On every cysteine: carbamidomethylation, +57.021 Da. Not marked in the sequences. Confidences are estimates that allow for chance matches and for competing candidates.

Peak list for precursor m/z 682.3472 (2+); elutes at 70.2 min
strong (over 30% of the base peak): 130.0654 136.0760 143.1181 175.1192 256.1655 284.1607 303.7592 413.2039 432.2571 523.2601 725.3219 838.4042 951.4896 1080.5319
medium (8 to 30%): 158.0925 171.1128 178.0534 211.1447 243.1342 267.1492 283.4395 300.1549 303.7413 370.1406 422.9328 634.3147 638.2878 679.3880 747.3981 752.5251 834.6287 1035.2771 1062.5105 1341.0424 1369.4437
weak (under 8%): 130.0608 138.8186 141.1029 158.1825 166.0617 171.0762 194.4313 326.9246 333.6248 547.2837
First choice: [+42.0106]-AGLELLSDQGYR, 99%
Calculated mass: 1362.6779 Da
Matched intensity: 63%
Protein's organism: Equus caballus
Order not fixed by the main ion series: A1-G2, Q9-Y11
Annotated peaks: b3 = 284.1607 | y6 = 725.3219 | a3 = 256.1655 | y7 = 838.4042 | y4 = 523.2601 | b4 = 413.2039 | y1 = 175.1192 | y8 = 951.4896 | y9 = 1080.5319 | int. GL-CO = 143.1181 | imm. Y = 136.0760 | y5 = 638.2878 | int. GL = 171.1128 | int. GLE = 300.1549 | int. LE = 243.1342 | y1-NH3 = 158.0925 | b2 = 171.0762

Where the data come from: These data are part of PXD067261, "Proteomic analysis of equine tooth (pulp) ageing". The sample material stems from Equus caballus. Sample details: material: dental pulp of cheek tooth; extract: guanidine hydrochloride extract. Cleavage enzyme: trypsin. What were the spectra measured on? Q Exactive HF.